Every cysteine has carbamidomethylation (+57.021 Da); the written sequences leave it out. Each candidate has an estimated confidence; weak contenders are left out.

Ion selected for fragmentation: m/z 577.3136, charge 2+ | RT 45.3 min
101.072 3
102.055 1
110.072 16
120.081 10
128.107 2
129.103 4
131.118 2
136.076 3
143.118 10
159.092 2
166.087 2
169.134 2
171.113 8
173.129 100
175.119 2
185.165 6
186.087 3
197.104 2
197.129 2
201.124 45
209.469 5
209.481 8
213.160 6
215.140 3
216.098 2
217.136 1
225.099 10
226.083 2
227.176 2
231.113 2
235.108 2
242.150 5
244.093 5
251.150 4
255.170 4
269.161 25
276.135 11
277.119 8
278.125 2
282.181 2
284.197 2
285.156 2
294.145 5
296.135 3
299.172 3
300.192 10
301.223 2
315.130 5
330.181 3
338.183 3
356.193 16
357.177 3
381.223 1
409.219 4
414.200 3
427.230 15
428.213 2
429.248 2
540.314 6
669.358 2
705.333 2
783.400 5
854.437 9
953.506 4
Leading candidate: SLVANEIASHL
ID confidence: very strong, 99%
Close rivals: none in contention
Chemical formula: C50H84N14O17
Calculated monoisotopic mass: 1152.6139 Da
Share of listed intensity explained: 77%
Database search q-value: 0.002
Organism: Macrostomum lignano
Observed mass: 1152.613 Da
Order taken from the database: S1-L2, H10-L11
Ions assigned: y2 269.161, y3 356.193, y4 427.230, y5 540.314, y6 669.358, y7 783.400, y8 854.437, y9 953.506, b2 201.124, b3 300.192, y2-18 251.150, y3-18 338.183, y4-18 409.219, b3-18 282.181, a2 173.129, VA-28 internal 143.118, VA internal 171.113, LV-28 internal 185.165, AN internal 186.087, SH-28 internal 197.104, LV internal 213.160, NE-28 internal 216.098, SH internal 225.099, NE-18 internal 226.083, NE internal 244.093, ASH-18 internal 278.125, LVA internal 284.197, VAN internal 285.156, ASH internal 296.135, ANE internal 315.130, NEI internal 357.177, VANE internal 414.200, ANEI internal 428.213, immonium E 102.055, immonium H 110.072

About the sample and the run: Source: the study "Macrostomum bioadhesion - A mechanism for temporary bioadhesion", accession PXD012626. Biological source: Macrostomum lignano. Digestion protease: trypsin. The instrument in this experiment was Q Exactive; ions were fragmented by HCD.